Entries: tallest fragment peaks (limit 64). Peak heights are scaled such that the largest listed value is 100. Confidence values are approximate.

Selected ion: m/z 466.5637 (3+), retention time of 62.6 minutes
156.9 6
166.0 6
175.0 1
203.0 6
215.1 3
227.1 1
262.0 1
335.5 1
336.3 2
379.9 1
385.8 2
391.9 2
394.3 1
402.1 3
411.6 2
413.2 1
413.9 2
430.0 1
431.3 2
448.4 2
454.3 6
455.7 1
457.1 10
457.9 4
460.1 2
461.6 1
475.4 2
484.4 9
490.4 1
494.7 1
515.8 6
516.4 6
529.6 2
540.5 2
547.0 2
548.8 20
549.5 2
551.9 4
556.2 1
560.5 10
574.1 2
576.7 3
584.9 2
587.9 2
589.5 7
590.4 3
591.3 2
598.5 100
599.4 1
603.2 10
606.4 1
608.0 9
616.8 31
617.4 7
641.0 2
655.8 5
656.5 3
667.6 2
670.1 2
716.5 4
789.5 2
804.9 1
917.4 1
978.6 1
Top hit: SDVEDHSVHLLF
Posterior probability: 99%
Mods: none
Error: +5.0 ppm
Share of listed intensity explained: 60%
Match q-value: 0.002
Protein: Thymidylate kinase (DTYMK, P23919)
Residues: 61-72
Species: Homo sapiens
Termini: one end was not made by the enzyme
Assignments:
156.9 6 ?
166.0 6 y1
175.0 1 ?
203.0 6 b2
215.1 3 ?
227.1 1 ?
262.0 1 ?
335.5 1 ?
336.3 2 ?
379.9 1 ?
385.8 2 b7++
391.9 2 ?
394.3 1 ?
402.1 3 ?
411.6 2 ?
413.2 1 ?
413.9 2 ?
430.0 1 ?
431.3 2 ?
448.4 2 ?
454.3 6 ?
455.7 1 ?
457.1 10 ?
457.9 4 ?
460.1 2 ?
461.6 1 ?
475.4 2 ?
484.4 9 y8++
490.4 1 ?
494.7 1 ?
515.8 6 ?
516.4 6 ?
529.6 2 ?
540.5 2 ?
547.0 2 ?
548.8 20 y9++
549.5 2 ?
551.9 4 ?
556.2 1 ?
560.5 10 b10++
574.1 2 ?
576.7 3 ?
584.9 2 ?
587.9 2 ?
589.5 7 y10-H2O++
590.4 3 ?
591.3 2 ?
598.5 100 y10++
599.4 1 ?
603.2 10 ?
606.4 1 ?
608.0 9 b11-H2O++
616.8 31 b11++
617.4 7 ?
641.0 2 ?
655.8 5 y11++
656.5 3 ?
667.6 2 ?
670.1 2 ?
716.5 4 ?
789.5 2 ?
804.9 1 ?
917.4 1 ?
978.6 1 ?

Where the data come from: The sample originates from Homo sapiens. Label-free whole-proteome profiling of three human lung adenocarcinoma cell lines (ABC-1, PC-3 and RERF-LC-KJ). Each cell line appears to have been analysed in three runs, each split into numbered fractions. The sample: strain: ABC-1; material: cells; health: lung adenocarcinoma. The proteins underwent trypsin digestion. Data were collected with CID fragmentation on LTQ Orbitrap. Expect fragment mass errors of up to 0.5 m/z.